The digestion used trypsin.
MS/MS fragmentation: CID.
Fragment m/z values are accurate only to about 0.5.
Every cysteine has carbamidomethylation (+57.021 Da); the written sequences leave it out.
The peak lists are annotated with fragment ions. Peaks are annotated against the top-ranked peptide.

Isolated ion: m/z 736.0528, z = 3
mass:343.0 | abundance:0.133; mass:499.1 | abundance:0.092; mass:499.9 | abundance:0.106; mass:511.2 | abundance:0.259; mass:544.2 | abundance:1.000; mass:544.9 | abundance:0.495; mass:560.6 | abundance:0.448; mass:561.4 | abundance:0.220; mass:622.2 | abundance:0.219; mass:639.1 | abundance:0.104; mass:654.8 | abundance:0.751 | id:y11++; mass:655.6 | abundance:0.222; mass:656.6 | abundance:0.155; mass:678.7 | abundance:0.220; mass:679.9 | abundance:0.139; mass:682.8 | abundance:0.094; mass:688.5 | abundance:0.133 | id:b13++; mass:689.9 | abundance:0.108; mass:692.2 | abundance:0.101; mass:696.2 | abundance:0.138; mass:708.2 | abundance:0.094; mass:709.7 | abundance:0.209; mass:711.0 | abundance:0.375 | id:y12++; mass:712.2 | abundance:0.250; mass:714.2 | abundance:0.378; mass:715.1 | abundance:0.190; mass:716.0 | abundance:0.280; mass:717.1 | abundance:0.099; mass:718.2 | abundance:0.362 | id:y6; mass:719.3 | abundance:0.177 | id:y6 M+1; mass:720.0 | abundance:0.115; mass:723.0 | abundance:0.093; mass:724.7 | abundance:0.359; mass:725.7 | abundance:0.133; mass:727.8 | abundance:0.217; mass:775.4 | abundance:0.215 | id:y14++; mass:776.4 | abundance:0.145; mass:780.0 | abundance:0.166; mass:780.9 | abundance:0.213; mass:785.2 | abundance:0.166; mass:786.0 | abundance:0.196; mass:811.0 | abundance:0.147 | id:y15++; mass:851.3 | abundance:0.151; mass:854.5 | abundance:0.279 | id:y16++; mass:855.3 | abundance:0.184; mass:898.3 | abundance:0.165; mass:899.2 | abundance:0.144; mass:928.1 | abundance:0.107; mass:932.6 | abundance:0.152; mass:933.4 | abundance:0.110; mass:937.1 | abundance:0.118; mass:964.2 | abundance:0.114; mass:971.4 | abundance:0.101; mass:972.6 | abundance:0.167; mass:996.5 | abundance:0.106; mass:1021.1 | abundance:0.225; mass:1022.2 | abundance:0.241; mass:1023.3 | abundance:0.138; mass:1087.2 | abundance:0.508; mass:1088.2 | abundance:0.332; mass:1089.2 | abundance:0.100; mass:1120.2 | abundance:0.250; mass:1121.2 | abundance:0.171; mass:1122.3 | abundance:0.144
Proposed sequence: [+27.9949]-IPLFSAAGLPHNEIAAQICR
ID confidence: doubtful
Could also be: n/a
Observed mass: 2205.137 Da